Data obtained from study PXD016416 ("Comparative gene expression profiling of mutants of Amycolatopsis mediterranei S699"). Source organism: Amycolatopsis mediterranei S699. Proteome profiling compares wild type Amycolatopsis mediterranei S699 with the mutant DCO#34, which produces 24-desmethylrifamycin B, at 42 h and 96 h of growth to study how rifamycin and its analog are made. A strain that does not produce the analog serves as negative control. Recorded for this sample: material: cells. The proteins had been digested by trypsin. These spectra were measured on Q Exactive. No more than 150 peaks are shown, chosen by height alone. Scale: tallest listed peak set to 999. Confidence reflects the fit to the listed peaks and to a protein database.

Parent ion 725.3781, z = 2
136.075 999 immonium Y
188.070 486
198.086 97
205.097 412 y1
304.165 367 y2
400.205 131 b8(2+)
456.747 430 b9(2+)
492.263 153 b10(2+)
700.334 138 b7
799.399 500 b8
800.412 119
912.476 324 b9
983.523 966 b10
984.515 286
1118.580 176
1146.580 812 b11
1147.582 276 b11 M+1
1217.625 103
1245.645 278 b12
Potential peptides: {"RNSVGGEVLAYVW": "99%"}
PTMs: none
Calculated mass: 1448.7412 Da
Precursor mass error: +0.3 ppm
Explained intensity: 82%
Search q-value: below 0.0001
Protein match: Small ribosomal subunit protein uS8 (rpsH, A0A9R0NRA1)
Protein's organism: Amycolatopsis mediterranei
Order not shown by the fragments: R1-E7